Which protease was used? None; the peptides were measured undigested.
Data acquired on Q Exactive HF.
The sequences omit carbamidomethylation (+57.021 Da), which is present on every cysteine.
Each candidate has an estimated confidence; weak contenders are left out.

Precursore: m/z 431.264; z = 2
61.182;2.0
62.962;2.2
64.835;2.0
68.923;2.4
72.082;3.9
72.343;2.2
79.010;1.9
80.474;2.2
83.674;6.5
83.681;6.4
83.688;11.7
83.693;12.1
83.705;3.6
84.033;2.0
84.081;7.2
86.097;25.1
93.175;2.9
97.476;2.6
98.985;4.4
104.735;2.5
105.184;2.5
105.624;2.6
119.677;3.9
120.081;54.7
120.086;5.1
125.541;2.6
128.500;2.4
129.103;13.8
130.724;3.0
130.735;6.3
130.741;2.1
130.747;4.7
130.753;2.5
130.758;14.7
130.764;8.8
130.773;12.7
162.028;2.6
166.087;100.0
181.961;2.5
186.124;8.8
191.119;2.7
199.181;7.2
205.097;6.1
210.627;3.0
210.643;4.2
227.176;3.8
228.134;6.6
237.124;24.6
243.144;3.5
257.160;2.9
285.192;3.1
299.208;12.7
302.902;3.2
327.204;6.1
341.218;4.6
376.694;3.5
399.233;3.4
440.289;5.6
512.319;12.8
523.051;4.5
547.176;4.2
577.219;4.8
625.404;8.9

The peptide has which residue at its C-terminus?
F (phenylalanine).

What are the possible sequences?
* GKVGGLLAF, 99%

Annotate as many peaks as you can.
V immonium	72.082
K-NH3 immonium	84.081
L/I immonium	86.097
F immonium	120.081
y1	166.087
b2	186.124
b5-H2O++	191.119
int. LL-CO	199.181
int. LL	227.176
int. GGL	228.134
y2	237.124
b3	285.192
int. VGGL	327.204
int. GGLL	341.218
b5	399.233
b6	512.319
b7	625.404

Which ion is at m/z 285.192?
The signal at m/z 285.192 corresponds to b3, namely the first 3 residues (GKV), charge 1+.